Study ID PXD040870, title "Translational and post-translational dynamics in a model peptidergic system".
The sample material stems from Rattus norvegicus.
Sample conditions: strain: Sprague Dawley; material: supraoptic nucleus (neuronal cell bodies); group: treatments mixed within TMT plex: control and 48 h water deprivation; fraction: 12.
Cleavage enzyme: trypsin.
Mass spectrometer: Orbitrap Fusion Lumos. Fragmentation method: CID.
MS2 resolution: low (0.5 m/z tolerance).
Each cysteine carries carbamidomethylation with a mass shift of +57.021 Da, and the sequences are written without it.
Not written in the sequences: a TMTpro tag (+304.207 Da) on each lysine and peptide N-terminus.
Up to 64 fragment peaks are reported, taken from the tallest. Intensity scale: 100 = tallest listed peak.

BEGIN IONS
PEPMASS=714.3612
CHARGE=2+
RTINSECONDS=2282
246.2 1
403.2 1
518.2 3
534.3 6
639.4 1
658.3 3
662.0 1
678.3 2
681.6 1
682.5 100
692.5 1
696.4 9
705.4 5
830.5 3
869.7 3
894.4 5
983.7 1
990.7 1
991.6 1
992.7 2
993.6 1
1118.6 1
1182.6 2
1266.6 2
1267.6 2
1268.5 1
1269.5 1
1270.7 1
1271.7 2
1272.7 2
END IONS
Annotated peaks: 246.2 is y2 +AR; 894.4 is y8; 534.3 is b3 +GGD; 1182.6 is b9; 705.4 is precursor-H2O++
Likeliest peptide: GGDSITAM(ox)EAR (tentative)
Observed mass: 1426.708 Da